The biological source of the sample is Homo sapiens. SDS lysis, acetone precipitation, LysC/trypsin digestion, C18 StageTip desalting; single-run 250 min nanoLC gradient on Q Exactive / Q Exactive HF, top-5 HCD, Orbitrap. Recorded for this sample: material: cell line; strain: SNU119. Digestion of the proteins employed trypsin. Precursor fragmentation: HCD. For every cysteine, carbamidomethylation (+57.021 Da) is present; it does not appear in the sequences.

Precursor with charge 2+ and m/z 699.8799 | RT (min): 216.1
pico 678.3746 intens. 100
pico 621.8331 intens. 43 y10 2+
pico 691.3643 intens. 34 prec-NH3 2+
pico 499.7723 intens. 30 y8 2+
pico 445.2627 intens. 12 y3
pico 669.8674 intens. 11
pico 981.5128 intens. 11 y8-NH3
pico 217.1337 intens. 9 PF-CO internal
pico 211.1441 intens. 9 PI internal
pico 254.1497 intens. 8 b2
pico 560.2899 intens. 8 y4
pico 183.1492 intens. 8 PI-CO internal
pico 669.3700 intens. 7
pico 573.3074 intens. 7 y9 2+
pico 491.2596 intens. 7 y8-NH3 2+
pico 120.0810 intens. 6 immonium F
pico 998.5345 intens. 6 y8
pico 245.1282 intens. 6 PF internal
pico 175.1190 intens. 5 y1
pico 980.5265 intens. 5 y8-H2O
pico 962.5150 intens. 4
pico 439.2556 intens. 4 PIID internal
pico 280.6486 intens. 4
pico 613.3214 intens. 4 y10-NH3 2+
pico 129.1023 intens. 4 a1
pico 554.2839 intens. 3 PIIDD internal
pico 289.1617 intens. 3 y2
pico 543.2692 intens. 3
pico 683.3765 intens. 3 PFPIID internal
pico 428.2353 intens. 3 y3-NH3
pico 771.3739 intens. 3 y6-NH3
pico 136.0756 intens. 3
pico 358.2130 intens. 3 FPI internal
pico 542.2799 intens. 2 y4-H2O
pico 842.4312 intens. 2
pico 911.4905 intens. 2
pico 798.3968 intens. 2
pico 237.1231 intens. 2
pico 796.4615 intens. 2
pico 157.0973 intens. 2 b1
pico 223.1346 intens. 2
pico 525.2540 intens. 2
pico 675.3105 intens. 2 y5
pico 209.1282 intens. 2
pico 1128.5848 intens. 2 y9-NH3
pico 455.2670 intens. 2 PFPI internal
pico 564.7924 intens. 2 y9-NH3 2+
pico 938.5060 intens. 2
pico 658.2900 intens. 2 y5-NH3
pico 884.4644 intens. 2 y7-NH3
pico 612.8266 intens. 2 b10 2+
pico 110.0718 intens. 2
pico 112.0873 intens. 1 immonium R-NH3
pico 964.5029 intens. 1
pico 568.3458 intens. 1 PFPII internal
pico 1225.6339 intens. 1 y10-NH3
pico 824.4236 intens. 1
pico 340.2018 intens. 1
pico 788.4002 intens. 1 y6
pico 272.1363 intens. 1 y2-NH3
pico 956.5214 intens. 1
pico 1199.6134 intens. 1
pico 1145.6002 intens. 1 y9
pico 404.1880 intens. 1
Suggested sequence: (carb)-LPFPIIDDRNR [almost certain]
Formula: C62H99N19O18
Share of listed intensity explained: 62%
Bonds covered: 9 of 10
Protein's organism: Homo sapiens
Precursor neutral mass: 1397.745 Da
Order not fixed by the main ion series: P4-I5